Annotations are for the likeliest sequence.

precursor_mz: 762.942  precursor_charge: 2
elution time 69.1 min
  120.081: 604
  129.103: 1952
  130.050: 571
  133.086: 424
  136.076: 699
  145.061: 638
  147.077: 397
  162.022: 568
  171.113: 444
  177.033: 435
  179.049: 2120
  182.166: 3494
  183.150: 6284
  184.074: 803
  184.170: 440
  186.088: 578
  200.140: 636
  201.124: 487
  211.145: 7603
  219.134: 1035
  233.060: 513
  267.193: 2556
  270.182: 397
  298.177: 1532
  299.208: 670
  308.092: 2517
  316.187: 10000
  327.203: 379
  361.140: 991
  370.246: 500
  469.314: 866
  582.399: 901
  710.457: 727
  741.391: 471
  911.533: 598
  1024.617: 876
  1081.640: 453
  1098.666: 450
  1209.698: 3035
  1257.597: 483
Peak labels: 219.134 [y2 +LS], 316.187 [y3 +P], 200.140 [b2 +AK], 299.208 [b3 +V], 370.246 [b4 +A], 469.314 [b5 +V], 582.399 [b6 +L], 710.457 [b8 +GA], 911.533 [b11 +SGG], 1024.617 [b12 +I], 1081.640 [b13 +G], 1209.698 [b14 +Q], 201.124 [y2-H2O], 298.177 [y3-H2O], 270.182 [internal VAV]
Candidate peptides:
#1 AKVAVLGASGGIGQPLS, probability 0.99
Modified residues: none; Bond coverage: 11 of 16; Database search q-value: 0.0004; Source protein: Malate dehydrogenase, mitochondrial (Mdh2, P08249); Protein positions: 25-41; Observed mass: 1523.869 Da

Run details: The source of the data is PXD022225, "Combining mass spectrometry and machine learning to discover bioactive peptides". Derived from Mus musculus. The spectra come from peptides that were not subjected to protease digestion. Fragmented by HCD.